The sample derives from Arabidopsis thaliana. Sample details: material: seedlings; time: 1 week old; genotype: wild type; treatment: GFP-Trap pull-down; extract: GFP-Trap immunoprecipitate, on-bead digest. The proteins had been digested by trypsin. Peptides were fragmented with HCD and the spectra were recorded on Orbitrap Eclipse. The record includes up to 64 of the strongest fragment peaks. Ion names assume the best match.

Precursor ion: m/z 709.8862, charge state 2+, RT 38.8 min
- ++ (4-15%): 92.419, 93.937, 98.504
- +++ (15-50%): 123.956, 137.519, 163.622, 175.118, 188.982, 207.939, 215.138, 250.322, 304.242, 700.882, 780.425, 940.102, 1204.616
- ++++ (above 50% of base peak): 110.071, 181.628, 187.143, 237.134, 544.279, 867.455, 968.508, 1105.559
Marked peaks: 968.51 -> y8, 187.14 -> a2, 237.13 -> int. VH, 544.28 -> y9-H2O++, 867.46 -> y7, 110.07 -> imm. H, 1105.56 -> y9, 1204.62 -> y10, 215.14 -> b2, 700.88 -> prec-H2O++, 780.43 -> y6, 175.12 -> y1
Possible identities: {"TIVHTSIYESLR": 0.99}
Modifications: none
Molecular formula: C63H103N17O20
Monoisotopic mass: 1417.7565 Da
Error: +0.9 ppm
Backbone bonds with an ion: 6 of 11
Protein: Flavin-containing monooxygenase FMO GS-OX1 (FMOGS-OX1, Q9SS04)
Precursor neutral mass: 1417.758 Da